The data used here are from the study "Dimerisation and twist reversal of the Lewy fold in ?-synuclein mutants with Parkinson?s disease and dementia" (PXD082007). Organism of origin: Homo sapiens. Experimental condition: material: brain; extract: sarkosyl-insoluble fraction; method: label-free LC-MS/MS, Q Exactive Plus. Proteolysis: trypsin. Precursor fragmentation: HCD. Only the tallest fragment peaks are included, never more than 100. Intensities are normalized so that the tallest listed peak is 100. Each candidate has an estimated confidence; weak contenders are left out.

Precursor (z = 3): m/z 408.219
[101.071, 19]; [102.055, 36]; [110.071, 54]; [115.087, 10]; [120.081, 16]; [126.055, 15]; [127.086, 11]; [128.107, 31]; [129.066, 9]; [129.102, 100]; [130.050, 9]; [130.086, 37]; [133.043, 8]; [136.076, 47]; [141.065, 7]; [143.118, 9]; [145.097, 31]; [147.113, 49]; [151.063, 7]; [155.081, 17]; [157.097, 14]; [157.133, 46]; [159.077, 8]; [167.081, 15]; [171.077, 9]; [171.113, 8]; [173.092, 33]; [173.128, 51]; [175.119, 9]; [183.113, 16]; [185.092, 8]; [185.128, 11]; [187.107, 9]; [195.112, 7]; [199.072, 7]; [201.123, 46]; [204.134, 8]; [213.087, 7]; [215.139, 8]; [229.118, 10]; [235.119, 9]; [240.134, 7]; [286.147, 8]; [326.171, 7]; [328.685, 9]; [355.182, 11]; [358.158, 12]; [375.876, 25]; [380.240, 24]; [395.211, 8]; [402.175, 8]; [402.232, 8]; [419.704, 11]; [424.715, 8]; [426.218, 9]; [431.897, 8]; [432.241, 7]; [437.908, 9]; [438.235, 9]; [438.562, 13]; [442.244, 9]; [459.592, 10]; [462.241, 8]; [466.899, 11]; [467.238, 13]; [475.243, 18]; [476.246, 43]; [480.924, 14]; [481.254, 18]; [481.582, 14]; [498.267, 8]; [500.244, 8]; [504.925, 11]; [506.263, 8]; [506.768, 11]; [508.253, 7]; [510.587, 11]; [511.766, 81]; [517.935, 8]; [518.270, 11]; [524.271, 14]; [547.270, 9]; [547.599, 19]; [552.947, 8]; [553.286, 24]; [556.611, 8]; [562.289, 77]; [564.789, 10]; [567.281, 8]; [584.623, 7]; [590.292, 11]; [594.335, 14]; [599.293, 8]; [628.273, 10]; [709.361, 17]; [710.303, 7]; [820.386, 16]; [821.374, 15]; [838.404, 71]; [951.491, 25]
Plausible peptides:
1) VTAIEDRQYK, probability 0.99
PTMs: none
Theoretical neutral mass: 1221.6354 Da
Matched intensity: 48%
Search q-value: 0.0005
Protein match: Protein arginine N-methyltransferase 1 (PRMT1, Q99873)
Protein's organism: Homo sapiens
Fragment matches: [(147.113, "y1+"), (438.235, "y3+"), (594.335, "y4+"), (709.361, "y5+"), (355.182, "y5++"), (838.404, "y6+"), (419.704, "y6++"), (951.491, "y7+"), (476.246, "y7++"), (511.766, "y8++"), (562.289, "y9++"), (201.123, "b2+"), (129.102, "y1-H2O+"), (130.086, "y1-NH3+"), (820.386, "y6-H2O+"), (821.374, "y6-NH3+"), (467.238, "y7-H2O++"), (553.286, "y9-H2O++"), (183.113, "b2-H2O+"), (173.128, "a2+"), (358.158, "internal IED"), (101.071, "imm Q"), (102.055, "imm E"), (136.076, "imm Y")]